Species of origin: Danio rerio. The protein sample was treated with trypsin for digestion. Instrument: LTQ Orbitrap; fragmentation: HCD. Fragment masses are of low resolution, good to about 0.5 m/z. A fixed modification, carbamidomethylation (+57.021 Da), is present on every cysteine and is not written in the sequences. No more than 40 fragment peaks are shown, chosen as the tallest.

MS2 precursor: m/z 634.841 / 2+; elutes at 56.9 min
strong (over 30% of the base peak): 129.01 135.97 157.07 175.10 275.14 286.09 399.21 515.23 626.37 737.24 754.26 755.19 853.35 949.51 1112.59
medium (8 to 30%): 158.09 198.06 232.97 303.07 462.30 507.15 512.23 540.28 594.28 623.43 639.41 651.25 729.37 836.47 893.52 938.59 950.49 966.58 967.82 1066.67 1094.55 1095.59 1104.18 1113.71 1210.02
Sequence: RYGYVDVLQR (prob. 99%)
Monoisotopic mass: 1267.6673 Da
Explained intensity: 64%
Cleavages seen: 8 of 9
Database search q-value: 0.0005
Protein's organism: Danio rerio
Measured neutral mass: 1267.667 Da
Residues the ladder does not order: G3-Y4
Fragment annotation: y1+ (175.10), b6+ (754.26), y4+ (515.23), imm. Y (135.97), b7+ (853.35), y1-H2O+ (157.07), y9+ (1112.59), y8+ (949.51), y2-NH3+ (286.09), y3-NH3+ (399.21), b6+ iso1 (755.19), a1+ (129.01), b9+ (1094.55), a4+ (512.23), b4+ (540.28), y9+ iso1 (1113.71), y8+ iso1 (950.49), y2+ or b2-NH3+ (303.07), b8+ (966.58), b7-NH3+ (836.47), b9+ iso1 (1095.59), b5+ (639.41), y6+ (729.37)